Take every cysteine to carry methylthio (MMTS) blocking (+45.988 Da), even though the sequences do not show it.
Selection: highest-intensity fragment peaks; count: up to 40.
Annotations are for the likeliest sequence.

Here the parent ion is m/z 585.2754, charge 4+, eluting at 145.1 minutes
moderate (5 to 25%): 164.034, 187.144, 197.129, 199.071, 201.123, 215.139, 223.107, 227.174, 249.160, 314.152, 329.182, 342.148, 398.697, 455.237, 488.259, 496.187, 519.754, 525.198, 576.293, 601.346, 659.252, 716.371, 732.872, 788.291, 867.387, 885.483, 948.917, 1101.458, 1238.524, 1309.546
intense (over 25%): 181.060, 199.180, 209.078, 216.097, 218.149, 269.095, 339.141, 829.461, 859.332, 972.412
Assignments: 218.149 [y2 +AK]; 496.187 [y4 +CE]; 659.252 [y5 +Y]; 788.291 [y6 +E]; 859.332 [y7 +A]; 972.412 [y8 +L]; 1101.458 [y9 +E]; 1238.524 [y10 +H]; 1309.546 [y11 +A]; 867.387 [y15++]; 948.917 [y16++ +Y]; 216.097 [b2 +SQ]; 329.182 [b3 +L]; 201.123 [y2-NH3]; 199.071 [b2-NH3]; 199.180 [internal LL-CO]; 227.174 [internal LL]
Top hit: SQLLYSHSLAHELAEYCEAK
Reliability: firm
Mods: only the fixed ones
Monoisotopic mass: 2337.0770 Da
Bond coverage: 13 of 19
From protein: Low specificity L-threonine aldolase (GLY1, P37303)
Residues: 264-283
Taxon: Saccharomyces cerevisiae
Residues whose order the peaks leave open: S1-Q2, S6-L9, C17-E18, A19-K20

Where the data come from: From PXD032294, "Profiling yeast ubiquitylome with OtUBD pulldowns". Source species: Saccharomyces cerevisiae. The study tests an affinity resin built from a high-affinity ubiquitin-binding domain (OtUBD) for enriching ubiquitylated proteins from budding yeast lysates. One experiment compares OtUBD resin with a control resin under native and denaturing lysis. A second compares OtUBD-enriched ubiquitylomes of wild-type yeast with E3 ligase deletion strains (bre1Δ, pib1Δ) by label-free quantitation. The sample: material: whole cell lysate, affinity pulldown eluate; medium: YPD; time: mid-exponential phase. The enzyme used for digestion was trypsin. The instrument was Q Exactive.